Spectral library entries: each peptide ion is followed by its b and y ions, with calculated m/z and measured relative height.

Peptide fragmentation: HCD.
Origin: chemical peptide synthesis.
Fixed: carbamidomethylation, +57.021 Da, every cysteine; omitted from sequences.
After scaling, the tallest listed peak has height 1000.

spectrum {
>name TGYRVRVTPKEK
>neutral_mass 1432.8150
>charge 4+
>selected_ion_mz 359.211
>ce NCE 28
m/z	rel_int	Annotation
147.113	128	y1
159.076	19	b2
251.155	47	y4++
276.155	80	y2
278.164	11	b7+++
311.847	34	b8+++
344.198	36	b9+++
351.213	16	y6++
367.209	24	b6++
386.896	25	b10+++
404.250	54	y3
416.743	85	b7++
425.923	115	y10+++
429.910	94	b11+++
444.930	1000	y11+++
467.267	321	b8++
478.798	28	y8++
501.303	93	y4
515.793	28	b9++
579.841	203	b10++
602.351	21	y5
}

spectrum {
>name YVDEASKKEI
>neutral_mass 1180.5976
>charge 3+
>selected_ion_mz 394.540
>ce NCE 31
m/z	rel_int	Annotation
132.102	493	y1
263.139	171	b2
302.687	128	y5++
338.205	856	y6++
378.166	80	b3
389.239	595	y3
402.727	192	y7++
460.240	1000	y8++
461.237	68	b8++
509.774	323	y9++
517.334	318	y4
604.366	518	y5
675.404	784	y6
804.446	305	y7
919.473	475	y8
}

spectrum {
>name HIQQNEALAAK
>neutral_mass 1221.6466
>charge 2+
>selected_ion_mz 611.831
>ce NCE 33
m/z	rel_int	Annotation
147.113	522	y1
218.150	607	y2
251.150	1000	b2
289.187	458	y3
311.159	66	b5++
375.680	373	b6++
379.209	124	b3
402.271	165	y4
411.199	258	b7++
467.741	89	b8++
473.308	173	y5
507.267	169	b4
602.351	76	y6
621.310	166	b5
716.394	155	y7
750.353	383	b6
821.390	892	b7
844.452	210	y8
934.474	416	b8
972.511	852	y9
1005.511	307	b9
1076.548	176	b10
1085.595	351	y10
}